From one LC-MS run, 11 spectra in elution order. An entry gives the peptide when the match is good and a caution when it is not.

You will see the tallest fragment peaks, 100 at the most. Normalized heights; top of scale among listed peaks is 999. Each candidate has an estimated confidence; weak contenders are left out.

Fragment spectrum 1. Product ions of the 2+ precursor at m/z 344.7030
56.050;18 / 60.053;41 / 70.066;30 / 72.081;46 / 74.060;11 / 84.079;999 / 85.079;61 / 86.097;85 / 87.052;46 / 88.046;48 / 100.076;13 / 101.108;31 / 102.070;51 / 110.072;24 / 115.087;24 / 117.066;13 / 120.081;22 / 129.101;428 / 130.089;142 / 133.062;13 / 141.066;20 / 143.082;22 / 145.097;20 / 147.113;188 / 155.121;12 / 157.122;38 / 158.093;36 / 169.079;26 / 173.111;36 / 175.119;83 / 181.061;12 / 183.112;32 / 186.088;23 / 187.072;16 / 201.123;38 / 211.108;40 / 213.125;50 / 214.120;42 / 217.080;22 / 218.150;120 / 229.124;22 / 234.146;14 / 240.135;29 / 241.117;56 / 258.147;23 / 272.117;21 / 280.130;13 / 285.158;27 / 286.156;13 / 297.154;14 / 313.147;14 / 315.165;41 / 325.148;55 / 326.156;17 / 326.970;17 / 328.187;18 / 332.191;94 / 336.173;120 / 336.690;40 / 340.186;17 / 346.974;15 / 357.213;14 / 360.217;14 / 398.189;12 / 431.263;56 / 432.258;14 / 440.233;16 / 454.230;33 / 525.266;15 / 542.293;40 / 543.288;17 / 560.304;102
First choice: none found

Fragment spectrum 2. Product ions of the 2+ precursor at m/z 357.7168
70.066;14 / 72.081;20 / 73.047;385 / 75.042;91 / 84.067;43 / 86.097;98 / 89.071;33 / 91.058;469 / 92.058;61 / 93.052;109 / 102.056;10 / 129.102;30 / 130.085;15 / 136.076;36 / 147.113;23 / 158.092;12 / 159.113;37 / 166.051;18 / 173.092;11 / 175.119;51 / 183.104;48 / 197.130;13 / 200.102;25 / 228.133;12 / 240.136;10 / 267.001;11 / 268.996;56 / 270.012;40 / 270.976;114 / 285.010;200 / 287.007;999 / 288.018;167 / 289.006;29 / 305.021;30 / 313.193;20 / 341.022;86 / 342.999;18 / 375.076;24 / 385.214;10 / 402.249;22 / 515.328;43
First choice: unknown

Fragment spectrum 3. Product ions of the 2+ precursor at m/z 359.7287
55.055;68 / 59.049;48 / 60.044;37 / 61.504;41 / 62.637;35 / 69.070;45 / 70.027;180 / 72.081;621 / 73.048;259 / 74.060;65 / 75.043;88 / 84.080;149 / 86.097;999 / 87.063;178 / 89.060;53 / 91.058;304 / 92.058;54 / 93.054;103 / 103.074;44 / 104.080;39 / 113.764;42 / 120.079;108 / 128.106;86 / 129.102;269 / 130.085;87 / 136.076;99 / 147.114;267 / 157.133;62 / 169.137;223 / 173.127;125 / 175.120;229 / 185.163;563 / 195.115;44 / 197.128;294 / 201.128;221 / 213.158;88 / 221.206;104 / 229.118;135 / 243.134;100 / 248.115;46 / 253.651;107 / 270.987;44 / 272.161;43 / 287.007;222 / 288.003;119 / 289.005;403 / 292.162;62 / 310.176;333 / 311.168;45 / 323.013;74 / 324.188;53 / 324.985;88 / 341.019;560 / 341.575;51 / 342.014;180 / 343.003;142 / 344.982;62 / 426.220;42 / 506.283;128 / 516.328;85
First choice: unassigned

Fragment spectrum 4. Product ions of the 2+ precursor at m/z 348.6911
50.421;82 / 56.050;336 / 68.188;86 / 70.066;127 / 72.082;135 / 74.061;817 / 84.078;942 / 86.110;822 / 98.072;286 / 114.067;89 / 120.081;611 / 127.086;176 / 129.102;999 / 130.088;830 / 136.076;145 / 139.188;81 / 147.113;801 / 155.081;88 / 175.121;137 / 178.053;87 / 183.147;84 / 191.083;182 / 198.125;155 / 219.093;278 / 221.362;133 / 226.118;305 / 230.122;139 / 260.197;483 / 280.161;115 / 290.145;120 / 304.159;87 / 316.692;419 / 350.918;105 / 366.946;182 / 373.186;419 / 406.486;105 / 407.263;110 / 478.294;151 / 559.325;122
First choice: unknown

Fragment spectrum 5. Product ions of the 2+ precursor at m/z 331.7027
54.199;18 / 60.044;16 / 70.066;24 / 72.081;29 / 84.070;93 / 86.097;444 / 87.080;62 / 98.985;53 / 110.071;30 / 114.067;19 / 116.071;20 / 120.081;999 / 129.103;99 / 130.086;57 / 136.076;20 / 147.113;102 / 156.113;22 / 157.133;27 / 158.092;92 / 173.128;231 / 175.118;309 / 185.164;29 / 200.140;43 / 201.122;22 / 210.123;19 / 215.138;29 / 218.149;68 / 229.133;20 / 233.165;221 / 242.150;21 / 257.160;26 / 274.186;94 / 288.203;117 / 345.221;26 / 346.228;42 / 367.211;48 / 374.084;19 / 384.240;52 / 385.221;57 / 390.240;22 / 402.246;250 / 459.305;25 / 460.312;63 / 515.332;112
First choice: none found

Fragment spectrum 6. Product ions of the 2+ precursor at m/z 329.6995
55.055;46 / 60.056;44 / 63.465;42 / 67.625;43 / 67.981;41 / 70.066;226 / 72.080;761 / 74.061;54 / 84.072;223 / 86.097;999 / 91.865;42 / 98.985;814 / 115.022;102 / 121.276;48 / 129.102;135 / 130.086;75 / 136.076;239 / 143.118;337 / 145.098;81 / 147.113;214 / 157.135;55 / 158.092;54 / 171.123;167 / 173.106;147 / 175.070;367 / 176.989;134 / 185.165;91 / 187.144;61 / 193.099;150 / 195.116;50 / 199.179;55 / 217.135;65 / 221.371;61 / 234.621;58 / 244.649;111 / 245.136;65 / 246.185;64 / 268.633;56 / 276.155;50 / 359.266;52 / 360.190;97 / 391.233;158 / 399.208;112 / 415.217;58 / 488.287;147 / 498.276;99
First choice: no confident match

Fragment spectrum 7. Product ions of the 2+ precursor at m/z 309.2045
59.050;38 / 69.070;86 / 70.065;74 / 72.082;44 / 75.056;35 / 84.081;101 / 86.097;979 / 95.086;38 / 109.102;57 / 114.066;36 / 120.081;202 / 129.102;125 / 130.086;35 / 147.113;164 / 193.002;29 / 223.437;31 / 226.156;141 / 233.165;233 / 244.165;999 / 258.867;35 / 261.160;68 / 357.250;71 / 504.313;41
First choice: unassigned

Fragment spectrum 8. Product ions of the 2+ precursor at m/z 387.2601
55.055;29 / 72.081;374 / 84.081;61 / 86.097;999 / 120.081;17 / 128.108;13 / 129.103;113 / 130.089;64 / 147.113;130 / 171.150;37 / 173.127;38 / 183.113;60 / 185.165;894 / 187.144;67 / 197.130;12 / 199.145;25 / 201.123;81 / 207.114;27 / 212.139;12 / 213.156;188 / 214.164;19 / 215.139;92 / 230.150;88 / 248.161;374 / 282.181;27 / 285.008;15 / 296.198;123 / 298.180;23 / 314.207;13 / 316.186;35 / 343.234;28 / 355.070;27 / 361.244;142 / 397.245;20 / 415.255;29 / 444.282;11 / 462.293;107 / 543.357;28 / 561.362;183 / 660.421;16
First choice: LVVTLTK
Conf.: probable, 95%
Other candidates: none
Calculated monoisotopic mass: 772.5058 Da; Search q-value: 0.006
Peak identities: immonium L/I 86.097 | a2 185.165 | immonium V 72.081 | y2 248.161 | b2 213.156 | y5 561.362 | y3 361.244 | y1 147.113 | int. VTL-H2O 296.198 | y1-H2O 129.103 | y4 462.293 | int. TL 215.139 | y2-H2O 230.150 | int. VT 201.123 | int. TL-CO 187.144 | immonium K-NH3 84.081 | int. VT-H2O 183.113 | int. VT-CO 173.127 | int. VV-CO 171.150 | int. TLT 316.186 | int. VTLT 415.255 | y5-H2O 543.357 | y3-H2O 343.234 | int. VV 199.145 | y6 660.421 | int. VTL 314.207 | int. TL-H2O 197.130 | y4-H2O 444.282

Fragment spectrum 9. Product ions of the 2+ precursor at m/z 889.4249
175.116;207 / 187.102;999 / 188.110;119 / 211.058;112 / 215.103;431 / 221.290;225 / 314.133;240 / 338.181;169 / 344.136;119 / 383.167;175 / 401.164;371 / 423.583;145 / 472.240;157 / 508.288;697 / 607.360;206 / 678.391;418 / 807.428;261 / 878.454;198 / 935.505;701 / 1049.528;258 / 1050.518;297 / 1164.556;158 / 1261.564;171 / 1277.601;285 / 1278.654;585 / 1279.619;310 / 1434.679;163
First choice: no reliable match

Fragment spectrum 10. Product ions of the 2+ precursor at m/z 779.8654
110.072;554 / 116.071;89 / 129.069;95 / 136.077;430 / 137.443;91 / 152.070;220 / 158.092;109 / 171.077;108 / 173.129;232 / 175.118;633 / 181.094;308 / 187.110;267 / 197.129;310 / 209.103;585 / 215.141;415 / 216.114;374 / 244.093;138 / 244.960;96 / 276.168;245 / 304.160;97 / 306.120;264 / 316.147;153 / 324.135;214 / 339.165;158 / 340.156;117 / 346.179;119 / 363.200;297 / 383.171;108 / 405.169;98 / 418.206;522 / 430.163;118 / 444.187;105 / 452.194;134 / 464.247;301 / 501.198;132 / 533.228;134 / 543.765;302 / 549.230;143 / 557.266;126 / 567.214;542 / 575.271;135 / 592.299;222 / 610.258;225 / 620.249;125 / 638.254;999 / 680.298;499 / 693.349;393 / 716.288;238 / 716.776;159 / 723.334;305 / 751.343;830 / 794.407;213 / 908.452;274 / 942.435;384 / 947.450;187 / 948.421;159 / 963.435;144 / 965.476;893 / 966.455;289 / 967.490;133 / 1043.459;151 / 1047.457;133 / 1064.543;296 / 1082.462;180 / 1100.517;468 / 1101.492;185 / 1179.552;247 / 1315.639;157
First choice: unassigned

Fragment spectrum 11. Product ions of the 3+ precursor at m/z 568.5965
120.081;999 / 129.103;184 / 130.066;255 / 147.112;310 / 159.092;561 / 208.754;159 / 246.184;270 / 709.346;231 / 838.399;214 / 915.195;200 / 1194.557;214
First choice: M[Oxidation]KQEWFESNDFVK
Conf.: probable, 90%
Other candidates: none
Calculated monoisotopic mass: 1702.7661 Da; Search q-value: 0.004
Peak identities: immonium F 120.081 | immonium W 159.092 | y1 147.112 | y2 246.184 | y6 709.346 | y7 838.399 | y1-H2O 129.103

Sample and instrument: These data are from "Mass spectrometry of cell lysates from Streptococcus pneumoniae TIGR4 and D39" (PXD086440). The study's record names Streptococcus pneumoniae TIGR4 and Streptococcus pneumoniae D39. Sample details: strain: TIGR4; genotype: wild type; material: cell lysate; extract: size-exclusion fractions 4-5, >10 kDa, SDS-PAGE band. Proteolytic enzyme: trypsin. Analysis was carried out on Q Exactive HF.